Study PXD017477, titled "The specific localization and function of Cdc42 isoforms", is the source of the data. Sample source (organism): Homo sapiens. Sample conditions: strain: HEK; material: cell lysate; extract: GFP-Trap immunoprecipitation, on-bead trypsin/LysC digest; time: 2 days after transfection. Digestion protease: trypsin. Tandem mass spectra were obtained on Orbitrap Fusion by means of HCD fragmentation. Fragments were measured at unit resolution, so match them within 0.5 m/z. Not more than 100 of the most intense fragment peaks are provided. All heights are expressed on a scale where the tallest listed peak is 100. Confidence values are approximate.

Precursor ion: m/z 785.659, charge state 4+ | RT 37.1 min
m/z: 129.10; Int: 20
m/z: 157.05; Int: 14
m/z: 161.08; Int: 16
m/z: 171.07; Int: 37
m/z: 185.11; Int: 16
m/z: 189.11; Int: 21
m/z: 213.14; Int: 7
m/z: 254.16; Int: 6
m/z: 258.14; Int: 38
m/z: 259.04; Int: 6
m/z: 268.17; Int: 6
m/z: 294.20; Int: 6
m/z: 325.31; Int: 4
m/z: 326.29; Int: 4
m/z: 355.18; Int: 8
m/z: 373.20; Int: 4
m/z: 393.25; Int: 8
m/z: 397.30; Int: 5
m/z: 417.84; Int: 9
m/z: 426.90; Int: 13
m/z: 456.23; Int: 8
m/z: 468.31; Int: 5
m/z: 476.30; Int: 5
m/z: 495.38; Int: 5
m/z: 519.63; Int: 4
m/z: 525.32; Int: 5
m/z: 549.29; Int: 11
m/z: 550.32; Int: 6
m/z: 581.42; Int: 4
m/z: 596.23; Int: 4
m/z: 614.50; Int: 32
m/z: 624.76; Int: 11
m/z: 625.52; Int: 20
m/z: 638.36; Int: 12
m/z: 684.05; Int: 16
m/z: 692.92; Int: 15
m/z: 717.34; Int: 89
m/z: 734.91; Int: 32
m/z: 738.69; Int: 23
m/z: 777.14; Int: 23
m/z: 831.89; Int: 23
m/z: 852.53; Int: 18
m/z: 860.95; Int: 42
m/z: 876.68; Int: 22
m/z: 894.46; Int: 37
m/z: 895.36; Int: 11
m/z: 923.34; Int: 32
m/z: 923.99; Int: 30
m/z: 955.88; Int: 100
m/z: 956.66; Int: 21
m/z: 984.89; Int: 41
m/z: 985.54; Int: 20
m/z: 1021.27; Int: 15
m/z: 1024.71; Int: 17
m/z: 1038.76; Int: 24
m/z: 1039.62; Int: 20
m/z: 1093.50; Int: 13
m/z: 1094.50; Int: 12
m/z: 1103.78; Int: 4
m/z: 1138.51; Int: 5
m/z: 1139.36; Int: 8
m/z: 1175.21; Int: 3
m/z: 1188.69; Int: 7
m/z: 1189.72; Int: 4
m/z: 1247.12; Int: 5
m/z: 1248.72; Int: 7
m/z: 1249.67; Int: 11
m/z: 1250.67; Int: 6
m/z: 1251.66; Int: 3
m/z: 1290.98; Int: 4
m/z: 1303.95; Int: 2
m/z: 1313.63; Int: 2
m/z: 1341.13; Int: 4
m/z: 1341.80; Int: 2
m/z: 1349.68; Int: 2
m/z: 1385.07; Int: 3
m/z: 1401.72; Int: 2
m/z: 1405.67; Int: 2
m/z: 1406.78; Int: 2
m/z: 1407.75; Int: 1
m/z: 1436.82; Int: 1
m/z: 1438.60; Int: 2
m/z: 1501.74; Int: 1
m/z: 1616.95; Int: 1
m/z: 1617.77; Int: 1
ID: STSPSTSSEAEPVKTVDSTPLSVHTPTLRK
Est. probability: 99%
Mods: none
Monoisotopic mass: 3138.6045 Da
Cleavages seen: 15 of 29
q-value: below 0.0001
Species: Homo sapiens
Matched peaks: 129.10 is y1-H2O, 161.08 is a2, 171.07 is b2-H2O, 189.11 is b2, 258.14 is b3-H2O, 355.18 is b4-H2O, 373.20 is b4, 426.90 is y7(2+), 476.30 is y8(2+), 614.50 is y5, 624.76 is y11(2+), 692.92 is y19(3+), 717.34 is b8-H2O, 831.89 is y23(3+), 852.53 is y7 or b17(2+), 860.95 is y24(3+), 876.68 is y16(2+), 894.46 is y25(3+), 923.34 is y26(3+), 955.88 is y27(3+), 984.89 is y28(3+), 1038.76 is y9 or y19(2+), 1138.51 is y21(2+), 1248.72 is y11, 1341.13 is y25(2+), 1349.68 is y12, 1436.82 is y13